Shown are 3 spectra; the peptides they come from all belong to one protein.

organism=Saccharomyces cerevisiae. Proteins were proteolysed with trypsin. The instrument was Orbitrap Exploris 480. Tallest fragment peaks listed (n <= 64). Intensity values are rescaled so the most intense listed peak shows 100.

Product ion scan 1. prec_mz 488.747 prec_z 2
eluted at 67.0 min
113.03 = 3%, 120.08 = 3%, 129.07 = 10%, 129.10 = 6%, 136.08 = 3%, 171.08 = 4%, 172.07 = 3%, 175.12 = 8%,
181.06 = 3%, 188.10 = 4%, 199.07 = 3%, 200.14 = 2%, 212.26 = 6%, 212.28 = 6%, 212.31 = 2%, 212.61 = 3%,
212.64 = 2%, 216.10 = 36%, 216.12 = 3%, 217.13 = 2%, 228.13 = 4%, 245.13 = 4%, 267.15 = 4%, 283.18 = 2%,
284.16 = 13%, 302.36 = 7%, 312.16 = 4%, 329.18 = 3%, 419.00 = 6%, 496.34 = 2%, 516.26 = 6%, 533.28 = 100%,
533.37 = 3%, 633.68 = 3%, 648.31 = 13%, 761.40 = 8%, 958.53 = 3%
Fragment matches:
- y(1), 175.12
- y(4), 533.28
- y(4)^2+, 267.15
- y(5), 648.31
- y(6), 761.40
- b(2), 216.10
- b(3), 329.18
- y(4)-NH3, 516.26
- b(2)-NH3, 199.07
- b(3)-NH3, 312.16
- a(2), 188.10
- internal-NL-CO, 200.14
- internal-NL, 228.13
- imm. F, 120.08
Peptide call: TNLDPFNR
Probability: 0.99
Could also be: none in contention

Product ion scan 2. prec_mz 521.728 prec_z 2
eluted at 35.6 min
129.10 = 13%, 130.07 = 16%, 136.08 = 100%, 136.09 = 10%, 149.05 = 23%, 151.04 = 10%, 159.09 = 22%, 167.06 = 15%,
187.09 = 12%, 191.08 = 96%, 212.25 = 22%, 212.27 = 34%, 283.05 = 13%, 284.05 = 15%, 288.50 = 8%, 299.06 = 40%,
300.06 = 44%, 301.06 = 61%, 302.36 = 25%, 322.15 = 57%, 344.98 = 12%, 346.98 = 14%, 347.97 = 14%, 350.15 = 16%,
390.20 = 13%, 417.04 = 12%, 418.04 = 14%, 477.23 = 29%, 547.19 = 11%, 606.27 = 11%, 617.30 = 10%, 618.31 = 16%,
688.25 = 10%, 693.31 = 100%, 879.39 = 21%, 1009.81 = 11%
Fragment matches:
- y(3), 390.20
- y(4), 477.23
- y(5), 606.27
- y(6), 693.31
- y(7), 879.39
- b(2), 350.15
- y(1)-H2O, 129.10
- a(2), 322.15
- imm. Y, 136.08
- imm. W, 159.09
Peptide call: YWSESNEK
Probability: 0.99
Could also be: none in contention

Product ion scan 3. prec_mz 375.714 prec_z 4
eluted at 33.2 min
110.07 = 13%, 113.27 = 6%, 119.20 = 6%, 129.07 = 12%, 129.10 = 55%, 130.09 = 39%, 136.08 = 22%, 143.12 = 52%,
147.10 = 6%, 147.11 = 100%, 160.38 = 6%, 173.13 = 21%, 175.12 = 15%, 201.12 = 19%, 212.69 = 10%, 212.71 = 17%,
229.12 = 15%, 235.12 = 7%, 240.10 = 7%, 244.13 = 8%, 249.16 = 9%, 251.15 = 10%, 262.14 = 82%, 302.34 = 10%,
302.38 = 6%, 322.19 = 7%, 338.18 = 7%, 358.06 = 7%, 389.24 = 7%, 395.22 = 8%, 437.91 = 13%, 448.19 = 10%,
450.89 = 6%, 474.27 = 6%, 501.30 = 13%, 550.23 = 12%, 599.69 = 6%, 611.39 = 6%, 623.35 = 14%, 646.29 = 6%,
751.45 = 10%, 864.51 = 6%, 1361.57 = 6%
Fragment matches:
- y(1), 147.11
- y(3), 389.24
- y(5), 623.35
- y(6), 751.45
- y(6)^3+, 251.15
- y(7), 864.51
- y(8)^2+, 501.30
- y(1)-H2O, 129.10
- y(1)-NH3, 130.09
- a(2), 143.12
- internal-AHL, 322.19
- imm. H, 110.07
Peptide call: AVEQAHLKPHLEK
Probability: 0.99
Could also be: none in contention

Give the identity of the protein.
Bile pigment transporter 1 (BPT1, P14772).